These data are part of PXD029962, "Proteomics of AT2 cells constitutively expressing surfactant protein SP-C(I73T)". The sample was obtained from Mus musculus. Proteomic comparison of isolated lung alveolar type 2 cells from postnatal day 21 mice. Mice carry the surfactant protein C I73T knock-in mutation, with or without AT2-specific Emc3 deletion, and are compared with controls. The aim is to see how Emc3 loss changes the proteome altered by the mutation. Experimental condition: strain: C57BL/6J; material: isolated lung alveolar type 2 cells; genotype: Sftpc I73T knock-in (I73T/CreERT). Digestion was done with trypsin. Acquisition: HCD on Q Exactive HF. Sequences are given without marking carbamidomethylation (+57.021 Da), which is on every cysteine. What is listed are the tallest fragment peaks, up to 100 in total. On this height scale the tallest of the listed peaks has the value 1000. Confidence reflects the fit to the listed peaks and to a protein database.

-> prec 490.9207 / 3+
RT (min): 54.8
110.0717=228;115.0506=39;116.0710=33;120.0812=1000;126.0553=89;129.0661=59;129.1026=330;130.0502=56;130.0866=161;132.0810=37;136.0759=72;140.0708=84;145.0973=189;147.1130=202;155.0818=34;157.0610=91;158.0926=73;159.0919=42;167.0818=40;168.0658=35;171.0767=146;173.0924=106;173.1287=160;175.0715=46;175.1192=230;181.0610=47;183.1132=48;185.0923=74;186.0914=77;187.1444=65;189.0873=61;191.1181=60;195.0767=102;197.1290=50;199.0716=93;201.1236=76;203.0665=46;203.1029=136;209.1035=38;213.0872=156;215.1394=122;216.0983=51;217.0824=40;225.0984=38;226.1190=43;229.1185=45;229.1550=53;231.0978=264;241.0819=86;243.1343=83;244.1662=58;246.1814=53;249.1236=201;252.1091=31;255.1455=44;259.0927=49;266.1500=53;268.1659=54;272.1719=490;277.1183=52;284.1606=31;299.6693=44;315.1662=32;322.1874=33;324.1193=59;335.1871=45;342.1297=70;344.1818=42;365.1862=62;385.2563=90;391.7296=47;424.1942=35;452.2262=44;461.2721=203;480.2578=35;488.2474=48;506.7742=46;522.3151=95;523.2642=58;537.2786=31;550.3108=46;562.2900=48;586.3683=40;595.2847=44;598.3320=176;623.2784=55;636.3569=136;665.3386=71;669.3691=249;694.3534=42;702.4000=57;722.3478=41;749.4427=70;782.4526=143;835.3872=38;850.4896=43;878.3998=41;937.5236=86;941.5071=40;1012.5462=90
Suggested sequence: ESLETEIAHSQVK, very strong, 99%
PTMs: none
Monoisotopic mass: 1469.7362 Da
Mass error: +2.8 ppm
Intensity explained: 27%
Bond coverage: 8 of 12
Protein's organism: Mus musculus
Precursor neutral mass: 1469.740 Da
Annotation: 147.1130: y1+; 246.1814: y2+; 461.2721: y4+; 598.3320: y5+; 299.6693: y5++; 669.3691: y6+; 335.1871: y6++; 782.4526: y7+; 391.7296: y7++; 1012.5462: y9+; 506.7742: y9++; 217.0824: b2+; 129.1026: y1-H2O+; 130.0866: y1-NH3+; 229.1550: y2-NH3+; 562.2900: y10-H2O++; 199.0716: b2-H2O+; 189.0873: a2+; 315.1662: int(SQV); 322.1874: int(IAH); 344.1818: int(LET); 424.1942: int(AHSQ); 452.2262: int(HSQV); 110.0717: H immonium